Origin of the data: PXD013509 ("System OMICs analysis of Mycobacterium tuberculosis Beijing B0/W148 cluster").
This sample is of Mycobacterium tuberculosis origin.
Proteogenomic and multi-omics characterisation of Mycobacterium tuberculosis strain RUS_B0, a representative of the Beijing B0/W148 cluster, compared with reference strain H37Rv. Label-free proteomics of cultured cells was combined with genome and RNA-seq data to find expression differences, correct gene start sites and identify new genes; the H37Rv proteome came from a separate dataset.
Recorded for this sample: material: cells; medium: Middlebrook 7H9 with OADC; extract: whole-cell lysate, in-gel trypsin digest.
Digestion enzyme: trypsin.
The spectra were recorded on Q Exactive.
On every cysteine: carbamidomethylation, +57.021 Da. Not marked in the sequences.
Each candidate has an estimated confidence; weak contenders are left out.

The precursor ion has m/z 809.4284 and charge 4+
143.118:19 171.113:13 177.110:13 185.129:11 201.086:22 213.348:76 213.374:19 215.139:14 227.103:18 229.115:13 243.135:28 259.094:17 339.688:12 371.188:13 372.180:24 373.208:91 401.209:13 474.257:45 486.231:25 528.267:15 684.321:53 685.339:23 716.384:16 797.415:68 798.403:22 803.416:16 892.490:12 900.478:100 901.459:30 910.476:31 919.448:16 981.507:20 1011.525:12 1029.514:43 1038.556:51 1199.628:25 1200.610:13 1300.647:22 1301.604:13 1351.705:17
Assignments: y3 +PEK = 373.21, y4 +T = 474.26, y6 +EI = 716.38, y7 +S = 803.42, y8 +P = 900.48, y9 +E = 1029.51, y11 +GI = 1199.63, y12 +T = 1300.65, b6 = 684.32, b7 +I = 797.42, b8 +I = 910.48, b9 +A = 981.51, b10 +G = 1038.56, b13 +IAE = 1351.71, y4-NH3 2+ = 229.12, b8-H2O = 892.49, GI-CO internal = 143.12, GI internal = 171.11, IA internal = 185.13, AE internal = 201.09, IT internal = 215.14, EP internal = 227.10, EI internal = 243.14, EE internal = 259.09, EEI internal = 372.18, PSEIT internal = 528.27
Putative peptide: PVTQEEIIAGIAEIIEEVTGIEPSEITPEK [very likely, 90%]
Formula: C143H236N32O52 | Theoretical neutral mass: 3233.6806 Da | Matched intensity: 73% | Backbone bonds with an ion: 14 of 29 | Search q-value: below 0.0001 | Neutral mass: 3233.684 Da | Order not shown by the fragments: P1-E6, I11-E13, I14-V18, G20-I21, E25-I26, P28-K30